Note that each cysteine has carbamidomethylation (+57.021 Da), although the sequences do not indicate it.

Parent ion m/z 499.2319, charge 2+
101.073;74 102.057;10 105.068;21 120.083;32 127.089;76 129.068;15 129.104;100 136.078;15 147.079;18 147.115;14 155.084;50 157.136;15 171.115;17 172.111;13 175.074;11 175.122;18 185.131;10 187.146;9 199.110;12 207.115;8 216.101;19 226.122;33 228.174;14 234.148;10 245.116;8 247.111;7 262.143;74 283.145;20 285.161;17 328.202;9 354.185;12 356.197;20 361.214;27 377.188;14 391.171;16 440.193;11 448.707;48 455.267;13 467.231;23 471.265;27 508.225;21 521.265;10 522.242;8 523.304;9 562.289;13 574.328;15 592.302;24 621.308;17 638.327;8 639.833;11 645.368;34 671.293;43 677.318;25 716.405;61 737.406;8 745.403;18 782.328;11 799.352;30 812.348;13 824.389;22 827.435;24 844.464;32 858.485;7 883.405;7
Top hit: TPQYMSDR, probability 99%
Monoisotopic mass: 996.4335 Da | Mass error: +15.8 ppm | Share of listed intensity explained: 23% | Backbone bonds with an ion: 6 of 7 | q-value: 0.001 | Protein: 2-dehydro-3-deoxy-phosphogluconate aldolase (dgaF, A0A1D2LSL6) | Protein positions: 4-11 | Observed mass: 996.449 Da | Residues whose order the peaks leave open: S6-D7
Assignments: 175.122 is y1 +R, 377.188 is y3 +SD, 508.225 is y4 +M, 671.293 is y5 +Y, 799.352 is y6 +Q, 448.707 is y7^2 +P, 199.110 is b2 +TP, 782.328 is y6-NH3, 391.171 is y6-H2O^2, 440.193 is y7-NH3^2, 171.115 is a2, 101.073 is imm. Q, 136.078 is imm. Y
Likely co-fragmented peptide: GPQAANVVKD [z=2] - 155.084 is b2, 262.143 is y2, 283.145 is b3, 354.185 is b4, 361.214 is y3, 574.328 is y5, 645.368 is y6, 716.405 is y7, 737.406 is b8, 844.464 is y8

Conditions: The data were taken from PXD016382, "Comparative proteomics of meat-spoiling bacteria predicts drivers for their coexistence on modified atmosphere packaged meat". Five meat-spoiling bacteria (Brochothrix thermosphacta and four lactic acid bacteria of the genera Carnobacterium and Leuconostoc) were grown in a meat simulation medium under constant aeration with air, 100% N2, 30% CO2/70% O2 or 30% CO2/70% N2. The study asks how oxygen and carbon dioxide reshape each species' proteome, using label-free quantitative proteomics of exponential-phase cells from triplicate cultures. Experimental condition: material: bacterial cells; medium: meat simulation medium; time: exponential growth phase. Digestion was done with trypsin. Spectra were recorded on Q Exactive HF-X using HCD fragmentation.